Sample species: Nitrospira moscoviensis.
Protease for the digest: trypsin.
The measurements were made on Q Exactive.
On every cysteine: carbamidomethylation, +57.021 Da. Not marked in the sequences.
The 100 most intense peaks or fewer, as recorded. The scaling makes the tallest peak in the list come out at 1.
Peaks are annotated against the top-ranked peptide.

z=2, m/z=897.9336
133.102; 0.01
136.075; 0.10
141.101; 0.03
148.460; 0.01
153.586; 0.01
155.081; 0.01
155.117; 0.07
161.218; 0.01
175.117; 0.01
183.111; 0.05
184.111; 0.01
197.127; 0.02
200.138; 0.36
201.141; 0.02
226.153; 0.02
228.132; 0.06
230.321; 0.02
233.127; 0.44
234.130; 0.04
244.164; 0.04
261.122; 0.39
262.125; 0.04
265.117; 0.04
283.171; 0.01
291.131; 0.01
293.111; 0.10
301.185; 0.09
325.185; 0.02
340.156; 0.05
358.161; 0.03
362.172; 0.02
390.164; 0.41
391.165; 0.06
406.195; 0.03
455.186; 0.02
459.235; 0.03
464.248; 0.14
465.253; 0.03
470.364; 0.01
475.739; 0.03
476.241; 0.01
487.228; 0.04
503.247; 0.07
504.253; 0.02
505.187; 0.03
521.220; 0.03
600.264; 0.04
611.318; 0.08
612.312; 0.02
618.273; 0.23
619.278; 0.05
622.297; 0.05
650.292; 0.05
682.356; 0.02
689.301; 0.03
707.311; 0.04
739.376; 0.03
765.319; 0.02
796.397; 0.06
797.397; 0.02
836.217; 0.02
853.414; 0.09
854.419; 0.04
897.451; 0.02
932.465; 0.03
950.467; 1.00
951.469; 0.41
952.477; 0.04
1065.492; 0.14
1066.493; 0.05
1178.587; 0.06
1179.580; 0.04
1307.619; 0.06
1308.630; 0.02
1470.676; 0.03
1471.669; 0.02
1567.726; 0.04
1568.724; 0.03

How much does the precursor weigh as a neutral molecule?
From (m/z − 1.00728) × 2 we get 1793.853 Da.

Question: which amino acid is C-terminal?
Lysine [K].

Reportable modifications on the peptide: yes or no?
No, none.

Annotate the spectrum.
244.164 y2 +PK, 301.185 y3 +G, 464.248 y4 +Y, 611.318 y5 +F, 682.356 y6 +A, 739.376 y7 +G, 796.397 y8 +G, 853.414 y9 +G, 950.467 y10 +P, 475.739 y10 2+, 1065.492 y11 +D, 1178.587 y12 +L, 1307.619 y13 +E, 1470.676 y14 +Y, 1567.726 y15 +P, 228.132 b2 +NI, 325.185 b3 +P, 226.153 y2-H2O, 600.264 b5-NH3, 200.138 a2, 155.081 int PG, 233.127 int PY-CO, 261.122 int PY, 265.117 int YE-CO, 293.111 int YE, 358.161 int ELD, 390.164 int PYE, 406.195 int YEL, 487.228 int PGGGAF, 503.247 int IPYE, 521.220 int YELD, 618.273 int PYELD, 136.075 imm Y, 201.141 a2 M+1, 234.130 int PY-CO M+1, 262.125 int PY M+1, 391.165 int PYE M+1, 465.253 y4 M+1, 476.241 y10 2+ M+1, 504.253 int IPYE M+1, 619.278 int PYELD M+1, 797.397 y8 M+1, 854.419 y9 M+1, 951.469 y10 M+1, 952.477 y10 M+2, 1066.493 y11 M+1, 1179.580 y12 M+1, 1308.630 y13 M+1, 1471.669 y14 M+1, 1568.724 y15 M+1

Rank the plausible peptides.
NIPYELDPGGGAFYGPK
Estimated probability: 0.99
Also possible: none

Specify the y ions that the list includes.
y2, y3, y4, y5, y6, y7, y8, y9, y10, y11, y12, y13, y14 and y15.